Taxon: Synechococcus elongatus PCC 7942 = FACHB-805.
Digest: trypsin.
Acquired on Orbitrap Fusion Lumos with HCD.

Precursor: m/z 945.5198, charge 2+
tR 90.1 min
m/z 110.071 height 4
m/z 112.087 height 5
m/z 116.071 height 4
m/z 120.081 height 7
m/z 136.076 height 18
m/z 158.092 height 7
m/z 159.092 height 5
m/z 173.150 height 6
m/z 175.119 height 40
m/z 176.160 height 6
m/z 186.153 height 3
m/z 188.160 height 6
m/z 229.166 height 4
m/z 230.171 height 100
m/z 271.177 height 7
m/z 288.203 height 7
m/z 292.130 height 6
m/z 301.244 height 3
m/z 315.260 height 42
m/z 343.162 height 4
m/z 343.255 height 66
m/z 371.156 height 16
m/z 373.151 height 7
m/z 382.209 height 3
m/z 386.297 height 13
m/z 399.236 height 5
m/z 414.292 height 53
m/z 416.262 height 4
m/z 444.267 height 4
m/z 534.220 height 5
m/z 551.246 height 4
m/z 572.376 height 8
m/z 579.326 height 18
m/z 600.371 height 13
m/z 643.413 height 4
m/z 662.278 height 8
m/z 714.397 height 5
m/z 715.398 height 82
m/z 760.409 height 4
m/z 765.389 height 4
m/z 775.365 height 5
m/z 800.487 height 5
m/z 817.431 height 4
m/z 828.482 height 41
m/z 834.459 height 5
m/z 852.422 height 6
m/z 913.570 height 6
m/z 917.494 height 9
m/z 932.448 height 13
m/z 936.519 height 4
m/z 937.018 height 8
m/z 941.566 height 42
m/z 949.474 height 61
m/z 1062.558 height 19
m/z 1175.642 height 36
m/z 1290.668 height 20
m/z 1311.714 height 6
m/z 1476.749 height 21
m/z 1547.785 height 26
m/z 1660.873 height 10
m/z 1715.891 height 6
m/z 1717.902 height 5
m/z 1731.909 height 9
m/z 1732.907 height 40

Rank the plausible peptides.
[TMT6plex]-LAWDLLPSGEYQLR
Chance of being right: 99%

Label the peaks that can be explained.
{"230.171": "tag ion", "715.398": "b4", "343.255": "b1", "949.474": "y8", "414.292": "b2", "315.260": "a1", "941.566": "b6", "828.482": "b5", "175.119": "y1", "1175.642": "y10", "1547.785": "y13", "1476.749": "y12", "1290.668": "y11", "1062.558": "y9", "579.326": "y4", "136.076": "immonium Y", "371.156": "internal PSGE", "600.371": "b3", "386.297": "a2", "932.448": "y8-NH3", "937.018": "p-H2O++ isotope", "572.376": "a3", "662.278": "internal PSGEYQ", "373.151": "internal AWD", "158.092": "y1-NH3", "271.177": "y2-NH3", "288.203": "y2", "292.130": "internal YQ", "1311.714": "b10", "913.570": "a6", "852.422": "y7", "112.087": "immonium R-NH3", "534.220": "internal PSGEY", "159.092": "immonium W", "800.487": "a5", "399.236": "y3-NH3", "936.519": "p-H2O++", "765.389": "y6", "416.262": "y3"}

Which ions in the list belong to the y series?
y1, y2, y3, y4, y6, y7, y8, y9, y10, y11, y12 and y13.